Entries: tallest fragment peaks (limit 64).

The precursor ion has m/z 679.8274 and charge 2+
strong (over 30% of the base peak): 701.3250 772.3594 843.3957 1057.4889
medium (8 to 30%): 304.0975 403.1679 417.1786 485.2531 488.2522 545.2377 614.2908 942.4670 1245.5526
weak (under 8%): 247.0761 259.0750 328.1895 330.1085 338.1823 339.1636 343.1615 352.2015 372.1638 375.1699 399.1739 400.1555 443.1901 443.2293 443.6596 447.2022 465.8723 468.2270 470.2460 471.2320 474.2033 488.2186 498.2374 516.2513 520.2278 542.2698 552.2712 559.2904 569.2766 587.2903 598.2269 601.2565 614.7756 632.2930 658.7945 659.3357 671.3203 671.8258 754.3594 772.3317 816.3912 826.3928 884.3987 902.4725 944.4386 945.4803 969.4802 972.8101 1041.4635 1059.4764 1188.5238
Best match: IGMDVAASEFYR [confident, 99%]
Mods: none
Elemental formula: C60H91N15O19S
Calculated mass: 1357.6336 Da
Matched intensity: 74%
Precursor neutral mass: 1357.640 Da
Specificity: one end was not made by the enzyme
Residues the ladder does not order: Y11-R12
What each peak is: 247.0761 = int. MD, 304.0975 = int. GMD, 338.1823 = y2, 399.1739 = b4-H2O, 417.1786 = b4, 468.2270 = y3-NH3, 485.2531 = y3, 488.2522 = a5, 498.2374 = b5-H2O, 516.2513 = b5, 559.2904 = a6, 569.2766 = b6-H2O, 587.2903 = b6, 614.2908 = y4, 614.7756 = y11-NH3 2+, 701.3250 = y5, 754.3594 = y6-H2O, 772.3594 = y6, 843.3957 = y7, 942.4670 = y8, 1057.4889 = y9, 1188.5238 = y10, 1245.5526 = y11

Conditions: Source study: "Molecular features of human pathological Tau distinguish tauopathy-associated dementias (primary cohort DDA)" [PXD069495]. The sample material stems from Homo sapiens. Conditions of this sample: material: cerebral cortex; clinical group: chronic traumatic encephalopathy; extract: sarkosyl-insoluble fraction. The proteins had been digested by trypsin. Acquisition was done on timsTOF Pro.